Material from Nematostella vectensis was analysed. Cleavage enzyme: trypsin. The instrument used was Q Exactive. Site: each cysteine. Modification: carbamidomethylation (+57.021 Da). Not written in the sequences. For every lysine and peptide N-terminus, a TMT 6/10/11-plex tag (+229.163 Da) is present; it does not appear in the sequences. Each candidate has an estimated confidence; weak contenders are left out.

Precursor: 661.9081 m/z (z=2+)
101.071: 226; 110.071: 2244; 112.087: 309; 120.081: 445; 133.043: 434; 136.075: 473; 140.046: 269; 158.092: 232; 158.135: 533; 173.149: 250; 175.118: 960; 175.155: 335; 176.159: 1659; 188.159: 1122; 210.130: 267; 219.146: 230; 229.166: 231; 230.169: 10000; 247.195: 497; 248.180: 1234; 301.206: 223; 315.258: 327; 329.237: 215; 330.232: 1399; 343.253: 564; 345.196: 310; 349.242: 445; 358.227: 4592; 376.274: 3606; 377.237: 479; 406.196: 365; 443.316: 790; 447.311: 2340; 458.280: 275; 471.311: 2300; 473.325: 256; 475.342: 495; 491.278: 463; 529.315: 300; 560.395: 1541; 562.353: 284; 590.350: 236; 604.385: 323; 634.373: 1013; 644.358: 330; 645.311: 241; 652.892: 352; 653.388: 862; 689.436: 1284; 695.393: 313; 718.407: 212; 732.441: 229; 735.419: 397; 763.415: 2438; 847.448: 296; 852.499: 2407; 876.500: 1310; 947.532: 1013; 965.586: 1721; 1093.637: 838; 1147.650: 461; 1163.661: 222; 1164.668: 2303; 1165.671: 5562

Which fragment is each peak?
{"101.071": "immonium Q", "136.075": "immonium Y", "230.169": "cleaved tag", "330.232": "a1+", "358.227": "b1+", "376.274": "y1+", "406.196": "internal IYE", "443.316": "a2+", "447.311": "y2+", "471.311": "b2+", "560.395": "y3+", "634.373": "b3+", "653.388": "prec-NH3++", "689.436": "y4+", "735.419": "a4+", "763.415": "b4+", "852.499": "y5+", "876.500": "b5+", "947.532": "b6+", "965.586": "y6+"}

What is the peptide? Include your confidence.
QIYEIAK
Probability: 0.99
Alternative assignments: none found

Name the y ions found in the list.
y1, y2, y3, y4, y5 and y6.

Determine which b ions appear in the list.
b1, b2, b3, b4, b5 and b6.

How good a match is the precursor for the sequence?
The theoretical value, m/z 661.9078, yields a relative error of +0.4 ppm.

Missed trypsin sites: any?
Zero missed sites.